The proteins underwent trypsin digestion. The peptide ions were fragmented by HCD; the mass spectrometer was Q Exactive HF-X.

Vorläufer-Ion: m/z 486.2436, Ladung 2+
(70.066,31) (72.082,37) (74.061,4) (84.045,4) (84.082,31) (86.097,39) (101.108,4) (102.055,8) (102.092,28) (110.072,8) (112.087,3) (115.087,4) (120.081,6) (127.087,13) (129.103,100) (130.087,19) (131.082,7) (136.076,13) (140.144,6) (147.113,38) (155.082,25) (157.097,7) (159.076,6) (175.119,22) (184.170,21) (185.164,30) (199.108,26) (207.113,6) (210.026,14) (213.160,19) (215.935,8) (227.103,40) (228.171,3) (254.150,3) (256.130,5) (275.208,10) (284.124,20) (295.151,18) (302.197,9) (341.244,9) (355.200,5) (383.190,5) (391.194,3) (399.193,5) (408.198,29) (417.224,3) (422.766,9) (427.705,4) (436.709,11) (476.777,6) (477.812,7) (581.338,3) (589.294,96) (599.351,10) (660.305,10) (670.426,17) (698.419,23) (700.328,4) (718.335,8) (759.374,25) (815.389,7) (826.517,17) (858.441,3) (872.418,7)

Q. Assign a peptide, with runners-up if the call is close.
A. VGPEPTTDR - 0.99

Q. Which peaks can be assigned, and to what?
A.
imm(P)	70.066
imm(V)	72.082
imm(T)	74.061
imm(E-H2O)	84.045
imm(E)	102.055
imm(R-NH3)	112.087
a2	129.103
b2	157.097
y1	175.119
b3	254.150
internal GPE	284.124
y5^2	295.151
a4	355.200
b4	383.190
y3	391.194
y7-H2O^2	399.193
y7^2	408.198
y8-H2O^2	427.705
y8^2	436.709
y5	589.294
y6-H2O	700.328
y6	718.335
y7	815.389
y8	872.418
Another precursor seems to contribute: IVVNEQNR (2+), giving b2 213.160, y3 417.224, y5 660.305, y6 759.374, y7 858.441